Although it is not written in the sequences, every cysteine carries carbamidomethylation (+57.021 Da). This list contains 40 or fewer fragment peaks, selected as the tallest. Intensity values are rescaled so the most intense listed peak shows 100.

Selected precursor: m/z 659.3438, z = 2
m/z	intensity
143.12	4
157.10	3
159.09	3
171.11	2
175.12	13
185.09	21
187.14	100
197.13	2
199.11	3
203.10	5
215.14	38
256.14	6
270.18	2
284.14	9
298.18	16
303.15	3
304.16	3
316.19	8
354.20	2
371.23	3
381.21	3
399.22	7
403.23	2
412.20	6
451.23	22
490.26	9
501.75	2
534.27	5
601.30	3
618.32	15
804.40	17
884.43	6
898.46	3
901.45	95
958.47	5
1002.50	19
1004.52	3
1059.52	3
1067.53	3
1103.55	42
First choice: TLTTPWQSVER
How sure: 99%
Also possible: none found
Modified residues: none | Elemental formula: C58H92N16O19 | Error: +0.4 ppm | Backbone bonds with an ion: 9 of 10 | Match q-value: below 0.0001 | Source protein: Molybdopterin adenylyltransferase (mogA, Q1LK77) | Order taken from the database: T1-L2
Ion assignments:
143.12	4	unassigned
157.10	3	unassigned
159.09	3	imm. W
171.11	2	TP-CO internal
175.12	13	y1
185.09	21	TT-H2O internal
187.14	100	a2
197.13	2	b2-H2O
199.11	3	TP internal
203.10	5	TT internal
215.14	38	b2
256.14	6	PW-CO internal
270.18	2	unassigned
284.14	9	PW internal
298.18	16	b3-H2O
303.15	3	unassigned
304.16	3	y2
316.19	8	b3
354.20	2	unassigned
371.23	3	unassigned
381.21	3	unassigned
399.22	7	b4-H2O
403.23	2	y3
412.20	6	PWQ internal
451.23	22	y7(2+)
490.26	9	y4
501.75	2	y8(2+)
534.27	5	unassigned
601.30	3	y5-NH3
618.32	15	y5
804.40	17	y6
884.43	6	y7-NH3
898.46	3	unassigned
901.45	95	y7
958.47	5	unassigned
1002.50	19	y8
1004.52	3	unassigned
1059.52	3	unassigned
1067.53	3	unassigned
1103.55	42	y9

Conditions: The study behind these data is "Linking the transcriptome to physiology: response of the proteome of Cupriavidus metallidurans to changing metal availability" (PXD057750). The biological material was derived from Cupriavidus metallidurans CH34. Conditions of this sample: medium: Tris-buffered mineral salt medium with sodium gluconate. The protease used was trypsin. Fragment spectra were generated by HCD and measured on Orbitrap Exploris 480.